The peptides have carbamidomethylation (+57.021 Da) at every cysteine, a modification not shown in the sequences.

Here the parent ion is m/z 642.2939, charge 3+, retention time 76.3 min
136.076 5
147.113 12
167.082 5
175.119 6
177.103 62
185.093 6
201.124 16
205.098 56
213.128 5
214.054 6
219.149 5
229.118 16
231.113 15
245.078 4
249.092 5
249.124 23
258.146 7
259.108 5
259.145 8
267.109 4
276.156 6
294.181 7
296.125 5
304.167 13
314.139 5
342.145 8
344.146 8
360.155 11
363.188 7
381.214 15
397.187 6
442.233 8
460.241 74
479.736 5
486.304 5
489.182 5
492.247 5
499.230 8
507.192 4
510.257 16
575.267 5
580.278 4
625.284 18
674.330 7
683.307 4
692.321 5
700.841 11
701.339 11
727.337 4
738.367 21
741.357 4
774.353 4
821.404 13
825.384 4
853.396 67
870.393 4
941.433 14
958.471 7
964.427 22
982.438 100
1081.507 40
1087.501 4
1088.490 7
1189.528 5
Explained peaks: 147.113 [y(1) +K] | 276.156 [y(2) +E] | 363.188 [y(3) +S] | 460.241 [y(4) +P] | 575.267 [y(5) +D] | 674.330 [y(6) +V] | 821.404 [y(7) +F] | 958.471 [y(8) +H] | 479.736 [y(8)++] | 1087.501 [y(9) +E] | 700.841 [y(12)++ +AEI] | 774.353 [y(13)++ +M(ox)] | 258.146 [y(2)-H2O] | 442.233 [y(4)-H2O] | 941.433 [y(8)-NH3] | 692.321 [y(12)-NH3++] | 259.108 [b(2)-H2O] | 360.155 [b(3)-H2O] | 507.192 [b(4)-H2O] | 249.124 [a(2)] | 499.230 [int HFVD] | 701.339 [y(12)++ isotope]
Ranked matches:
1. EFTM(ox)AEIEHFVDPSEK - 99%
PTMs: oxidation on M4
Formula: C85H125N19O30S
Calculated mass: 1923.8560 Da
Precursor mass error: +2.0 ppm
Share of listed intensity explained: 29%
Residues whose order the peaks leave open: E1-T3, A5-I7

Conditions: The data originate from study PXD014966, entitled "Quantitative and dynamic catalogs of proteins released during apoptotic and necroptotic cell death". The material is from Homo sapiens. Sample details: time: 7 h; method: label-free. Protein digestion was performed with trypsin. Spectra were acquired by HCD fragmentation.